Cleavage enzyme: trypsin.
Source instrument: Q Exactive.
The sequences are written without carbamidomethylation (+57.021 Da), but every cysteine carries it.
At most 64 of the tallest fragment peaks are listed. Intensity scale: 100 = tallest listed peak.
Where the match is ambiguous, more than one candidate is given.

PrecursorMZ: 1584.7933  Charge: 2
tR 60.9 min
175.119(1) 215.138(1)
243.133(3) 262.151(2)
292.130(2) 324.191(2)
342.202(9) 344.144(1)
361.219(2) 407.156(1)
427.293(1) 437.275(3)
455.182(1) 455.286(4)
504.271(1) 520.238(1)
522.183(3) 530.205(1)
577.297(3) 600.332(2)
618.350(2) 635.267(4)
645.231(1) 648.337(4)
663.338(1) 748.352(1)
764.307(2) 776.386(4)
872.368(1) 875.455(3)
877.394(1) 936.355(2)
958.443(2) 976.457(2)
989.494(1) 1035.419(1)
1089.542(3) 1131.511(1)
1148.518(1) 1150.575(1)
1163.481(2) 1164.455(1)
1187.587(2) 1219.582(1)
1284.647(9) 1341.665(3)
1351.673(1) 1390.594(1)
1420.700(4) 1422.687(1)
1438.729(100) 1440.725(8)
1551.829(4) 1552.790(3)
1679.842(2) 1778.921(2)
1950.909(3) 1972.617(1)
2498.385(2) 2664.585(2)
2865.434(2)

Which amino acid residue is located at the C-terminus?
It is arginine (R).

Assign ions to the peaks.
175.119: y1 +R
262.151: y2 +S
361.219: y3 +V
577.297: y5 +SE
648.337: y6 +A
776.386: y7 +Q
875.455: y8 +V
989.494: y9 +N
1187.587: y11 +PT
1284.647: y12 +P
1341.665: y13 +G
1438.729: y14 +P
1551.829: y15 +I
1679.842: y16 +Q
1778.921: y17 +V
243.133: b2 +EI
342.202: b3 +V
455.286: b4 +I
618.350: b5 +Y
976.457: b8 +QDD
1089.542: b9 +L
1420.700: y14-H2O
324.191: b3-H2O
437.275: b4-H2O
600.332: b5-H2O
958.443: b8-H2O
215.138: a2
427.293: a4
292.130: YQ internal
344.144: DDL internal
407.156: YQD internal
520.238: IYQD internal
522.183: YQDD internal

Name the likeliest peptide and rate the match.
#1 EIVIYQDDLEGDVQIPGPPTNVQASEVSR (secure)

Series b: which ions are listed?
b2, b3, b4, b5, b8 and b9.

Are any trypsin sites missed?
Missed sites: 0.

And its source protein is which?
Myomesin 2 (Myom2, Q14BI5), residues 496 to 524.

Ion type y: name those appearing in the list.
y1, y2, y3, y5, y6, y7, y8, y9, y11, y12, y13, y14, y15, y16 and y17.